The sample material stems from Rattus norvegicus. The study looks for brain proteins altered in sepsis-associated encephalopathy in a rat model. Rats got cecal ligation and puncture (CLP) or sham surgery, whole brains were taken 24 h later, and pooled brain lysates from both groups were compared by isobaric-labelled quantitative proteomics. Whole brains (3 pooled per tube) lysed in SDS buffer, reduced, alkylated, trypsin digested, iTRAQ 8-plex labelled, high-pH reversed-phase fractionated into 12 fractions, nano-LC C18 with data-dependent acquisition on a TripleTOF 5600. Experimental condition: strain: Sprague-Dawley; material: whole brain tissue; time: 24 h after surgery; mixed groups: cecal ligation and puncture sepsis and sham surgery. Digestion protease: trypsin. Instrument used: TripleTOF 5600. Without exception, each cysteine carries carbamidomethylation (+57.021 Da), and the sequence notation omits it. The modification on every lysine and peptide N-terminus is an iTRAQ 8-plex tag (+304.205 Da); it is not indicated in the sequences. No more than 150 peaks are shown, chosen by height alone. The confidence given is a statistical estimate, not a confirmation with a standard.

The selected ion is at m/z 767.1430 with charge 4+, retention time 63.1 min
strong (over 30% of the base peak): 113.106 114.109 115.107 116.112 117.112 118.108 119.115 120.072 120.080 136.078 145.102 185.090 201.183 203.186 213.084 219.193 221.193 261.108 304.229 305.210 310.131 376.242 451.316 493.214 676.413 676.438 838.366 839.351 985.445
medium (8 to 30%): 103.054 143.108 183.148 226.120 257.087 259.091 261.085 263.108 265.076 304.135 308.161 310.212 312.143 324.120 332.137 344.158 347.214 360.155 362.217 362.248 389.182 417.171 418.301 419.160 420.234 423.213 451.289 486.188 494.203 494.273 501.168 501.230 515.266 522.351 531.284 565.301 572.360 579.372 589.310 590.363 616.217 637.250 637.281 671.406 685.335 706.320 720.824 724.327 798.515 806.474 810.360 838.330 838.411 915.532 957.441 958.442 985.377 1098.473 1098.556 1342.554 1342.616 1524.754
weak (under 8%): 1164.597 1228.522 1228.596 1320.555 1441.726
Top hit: GCDSNFIENVLGYPDFGSIPQK (fairly high, 90%)
Mods: only the fixed ones
Elemental formula: C123[13C]14H209N33[15N]2O42S
Calculated mass: 3064.5425 Da
Intensity explained: 29%
Cleavages seen: 7 of 21
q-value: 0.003
From protein: SEC24 homolog B, COPII coat complex component (Sec24b, A0ABK0LR69)
Organism: Rattus norvegicus
Precursor neutral mass: 3064.543 Da
Stretches of unproven order: G1-D3, I7-I19
What each peak is: reporter ion (113.11), reporter ion (114.11), reporter ion (115.11), reporter ion (116.11), reporter ion (117.11), reporter ion (118.11), reporter ion (119.12), immonium Y (136.08), cleaved tag (305.21), y1 (451.32), a2 (494.27), y2 (579.37), b3 (637.28), y3 (676.44), b4-H2O (706.32), b4 (724.33), b5 (838.37), a6 (957.44), b6 (985.45)